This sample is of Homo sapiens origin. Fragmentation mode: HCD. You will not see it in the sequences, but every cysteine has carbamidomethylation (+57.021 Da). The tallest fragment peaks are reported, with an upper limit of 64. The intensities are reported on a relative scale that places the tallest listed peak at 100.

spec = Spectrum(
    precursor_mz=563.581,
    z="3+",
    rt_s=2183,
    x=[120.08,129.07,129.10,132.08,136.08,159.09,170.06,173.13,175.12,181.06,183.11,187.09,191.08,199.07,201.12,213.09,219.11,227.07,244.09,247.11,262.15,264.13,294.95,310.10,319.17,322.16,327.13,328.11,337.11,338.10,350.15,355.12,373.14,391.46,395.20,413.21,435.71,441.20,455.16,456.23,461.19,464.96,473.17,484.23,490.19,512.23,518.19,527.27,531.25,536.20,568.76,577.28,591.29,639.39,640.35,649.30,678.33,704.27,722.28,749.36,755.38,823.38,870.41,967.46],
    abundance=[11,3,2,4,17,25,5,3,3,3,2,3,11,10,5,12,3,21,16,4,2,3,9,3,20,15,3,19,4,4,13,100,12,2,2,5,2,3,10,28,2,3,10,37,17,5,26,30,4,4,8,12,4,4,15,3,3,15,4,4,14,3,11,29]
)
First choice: EDQYWPDDLAHGSR (prob. 99%)
Elemental formula: C73H101N21O26
Calculated monoisotopic mass: 1687.7227 Da
Explained intensity: 75%
Protein: Apoptosis-enhancing nuclease (AEN, Q8WTP8)
Residues: 301-314
Taxon: Homo sapiens
Precursor neutral mass: 1687.721 Da
Annotation:
355.12  b3-18
484.23  y9^2+
527.27  y5
967.46  y9
456.23  y4
518.19  b4-18
159.09  imm. W
227.07  b2-18
319.17  y3
328.11  PDD internal
136.08  imm. Y
244.09  DQ internal
322.16  YW-28 internal
640.35  y6
704.27  b5-18
755.38  y7
350.15  YW internal
213.09  PD internal
577.28  y10^2+
373.14  b3
870.41  y8
568.76  y10-17^2+
512.23  PDDLA internal
536.20  b4
722.28  b5
441.20  PDDL internal
649.30  PDDLAH internal
175.12  y1
435.71  y8^2+
262.15  y2